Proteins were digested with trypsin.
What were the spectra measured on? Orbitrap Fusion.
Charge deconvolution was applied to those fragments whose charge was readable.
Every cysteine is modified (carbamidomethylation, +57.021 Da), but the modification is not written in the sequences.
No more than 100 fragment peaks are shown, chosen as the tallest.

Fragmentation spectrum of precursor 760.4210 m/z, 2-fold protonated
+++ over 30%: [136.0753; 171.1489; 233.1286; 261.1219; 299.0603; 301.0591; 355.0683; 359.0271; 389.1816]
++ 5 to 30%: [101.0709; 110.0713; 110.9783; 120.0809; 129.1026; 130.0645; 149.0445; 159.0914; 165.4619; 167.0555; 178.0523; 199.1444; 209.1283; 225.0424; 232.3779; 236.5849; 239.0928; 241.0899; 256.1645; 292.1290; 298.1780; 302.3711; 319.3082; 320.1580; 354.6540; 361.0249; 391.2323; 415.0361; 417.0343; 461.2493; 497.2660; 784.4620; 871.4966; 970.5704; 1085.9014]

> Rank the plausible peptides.
1) VVGYMVSPLLWQK (prob. 0.99)

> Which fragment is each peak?
- 101.0709: imm Q
- 129.1026: y1-H2O
- 136.0753: imm Y
- 159.0914: imm W
- 171.1489: a2
- 199.1444: b2
- 256.1645: b3
- 320.1580: internal-VGY
- 461.2493: y3
- 784.4620: y6
- 871.4966: y7
- 970.5704: y8

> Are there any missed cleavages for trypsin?
No site was missed.

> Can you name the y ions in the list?
y3, y6, y7 and y8.

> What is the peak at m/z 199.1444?
The peak at m/z 199.1444 is b2: the first 2 residues (VV), charge 1+.

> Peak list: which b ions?
b2 and b3.